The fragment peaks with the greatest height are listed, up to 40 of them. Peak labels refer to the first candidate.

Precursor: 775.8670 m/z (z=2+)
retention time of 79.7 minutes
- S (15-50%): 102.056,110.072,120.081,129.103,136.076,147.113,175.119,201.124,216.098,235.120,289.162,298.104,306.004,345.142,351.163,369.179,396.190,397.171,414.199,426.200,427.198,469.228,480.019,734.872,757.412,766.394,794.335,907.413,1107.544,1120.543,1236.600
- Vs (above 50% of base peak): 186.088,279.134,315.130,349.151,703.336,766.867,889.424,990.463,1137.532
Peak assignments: y1 +R 175.119 | y3 +GG 289.162 | y7 703.336 | y8 +W 889.424 | y9 +T 990.463 | y10 +F 1137.532 | y11 +V 1236.600 | b2 +QG 186.088 | b3 +E 315.130 | b4 +V 414.199 | b3-NH3 298.104 | b4-H2O 396.190 | b4-NH3 397.171 | precursor-H2O++ 766.867 | imm(E) 102.056 | imm(F) 120.081
Interpretation: QGEVFTWGEEVGGR (prob. 90%)
Modifications: none | Error: +2.1 ppm | Share of listed intensity explained: 48% | Backbone bonds with an ion: 8 of 13

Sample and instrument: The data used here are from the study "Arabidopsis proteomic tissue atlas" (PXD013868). The material is from Arabidopsis thaliana. Sample details: strain: Columbia-0; genotype: wild type. The proteins underwent trypsin digestion. Instrument: Q Exactive HF (fragmentation by HCD).